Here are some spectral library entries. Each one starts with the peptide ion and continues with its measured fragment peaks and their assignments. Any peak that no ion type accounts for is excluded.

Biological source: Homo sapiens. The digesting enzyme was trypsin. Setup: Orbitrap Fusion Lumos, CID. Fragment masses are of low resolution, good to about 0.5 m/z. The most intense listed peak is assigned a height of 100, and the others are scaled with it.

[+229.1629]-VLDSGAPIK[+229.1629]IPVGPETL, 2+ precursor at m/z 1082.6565
329.2 2 b1
459.2 3 y4
498.2 3 y5-H2O
516.2 6 y5
557.3 29 b3
558.2 3 b3 isotope
644.3 3 b4
670.4 18 b9++
694.2 4 y7-H2O
701.2 6 b5
712.3 53 y7
713.1 11 y7 isotope
726.9 38 b10++
744.4 6 a6
772.4 30 b6
775.4 8 b11++
825.0 66 b12++
966.4 21 b15++
982.5 8 b8
1017.0 16 b16++
1073.5 3 prec-H2O++
1182.5 8 y9
1183.6 2 y9 isotope
1339.7 23 b9
1340.7 5 b9 isotope
1392.8 33 y11
1393.7 6 y11 isotope
1424.8 5 a10
1452.7 100 b10
1453.7 22 b10 isotope
1463.9 5 y12
1464.7 2 y12 isotope
1520.7 5 y13
1607.7 26 y14
1608.8 6 y14 isotope
1648.8 8 b12
1649.9 2 b12 isotope
1835.9 5 y16
ID confidence: 99%